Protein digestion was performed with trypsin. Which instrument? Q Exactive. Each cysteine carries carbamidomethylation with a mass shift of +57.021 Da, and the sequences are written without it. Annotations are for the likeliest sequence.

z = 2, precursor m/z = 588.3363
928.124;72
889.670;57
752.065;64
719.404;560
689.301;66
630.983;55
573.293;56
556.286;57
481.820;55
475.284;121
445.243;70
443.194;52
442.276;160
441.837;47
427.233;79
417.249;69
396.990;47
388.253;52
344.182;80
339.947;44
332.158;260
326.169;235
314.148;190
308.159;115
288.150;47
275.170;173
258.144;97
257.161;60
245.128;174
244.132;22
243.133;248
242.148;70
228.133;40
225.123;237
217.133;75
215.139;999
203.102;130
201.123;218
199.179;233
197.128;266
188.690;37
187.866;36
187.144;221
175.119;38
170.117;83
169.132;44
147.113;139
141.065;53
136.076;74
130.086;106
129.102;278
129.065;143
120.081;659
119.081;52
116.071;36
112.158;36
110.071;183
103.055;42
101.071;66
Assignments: [(147.113, "y1 +K"), (275.170, "y2 +Q"), (388.253, "y3 +I"), (475.284, "y4 +S"), (719.404, "y6 +PF"), (243.133, "b2 +EI"), (344.182, "b3 +T"), (129.102, "y1-H2O"), (130.086, "y1-NH3"), (257.161, "y2-H2O"), (258.144, "y2-NH3"), (225.123, "b2-H2O"), (326.169, "b3-H2O"), (215.139, "a2"), (201.123, "int SI"), (217.133, "int PF-CO"), (242.148, "int IQ"), (245.128, "int PF"), (314.148, "int PFS-H2O"), (332.158, "int PFS"), (445.243, "int LPFS"), (101.071, "Q immonium"), (120.081, "F immonium")]
Candidate: EITLPFSIQK (0.99)
Elemental formula: C55H90N12O16
Calculated mass: 1174.6598 Da
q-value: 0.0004
Observed mass: 1174.658 Da